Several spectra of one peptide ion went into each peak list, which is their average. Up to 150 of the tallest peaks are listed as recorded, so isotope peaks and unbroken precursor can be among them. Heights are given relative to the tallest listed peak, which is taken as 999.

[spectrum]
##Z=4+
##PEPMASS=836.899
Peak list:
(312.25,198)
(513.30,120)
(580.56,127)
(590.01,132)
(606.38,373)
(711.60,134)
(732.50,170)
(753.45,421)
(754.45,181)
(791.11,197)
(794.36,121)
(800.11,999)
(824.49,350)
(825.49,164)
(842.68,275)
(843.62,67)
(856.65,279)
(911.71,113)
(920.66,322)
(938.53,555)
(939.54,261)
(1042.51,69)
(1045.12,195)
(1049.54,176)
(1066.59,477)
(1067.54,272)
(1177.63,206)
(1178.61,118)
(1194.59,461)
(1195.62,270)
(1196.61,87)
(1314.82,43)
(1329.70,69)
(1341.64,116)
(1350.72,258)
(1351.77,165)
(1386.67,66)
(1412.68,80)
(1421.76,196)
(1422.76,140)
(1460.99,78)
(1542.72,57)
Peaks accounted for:
ion	m/z
y2 +HR	312.25
y4 +YM	606.38
y5 +F	753.45
y6 +A	824.49
y7 +N	938.53
y8 +Q	1066.59
y9 +Q	1194.59
y11 +GV	1350.72
y12 +A	1421.76
y12(2+)	711.60
y26(2+)	1460.99
y28(3+) +PD	1045.12
y8-17	1049.54
y9-17	1177.63
a13	1412.68
y5+i	754.45
y6+i	825.49
y7+i	939.54
y8+i	1067.54
y9-17+i	1178.61
y9+i	1195.62
y11+i	1351.77
Ranking:
1. VLPDGGADDEERWLAEGIAGVQQNAFYMHR | 90%
Mods: none
Matched intensity: 61%

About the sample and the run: organism=Zea mays. Spectra were acquired by HCD fragmentation. Fragments were measured at unit resolution, so match them within 0.5 m/z.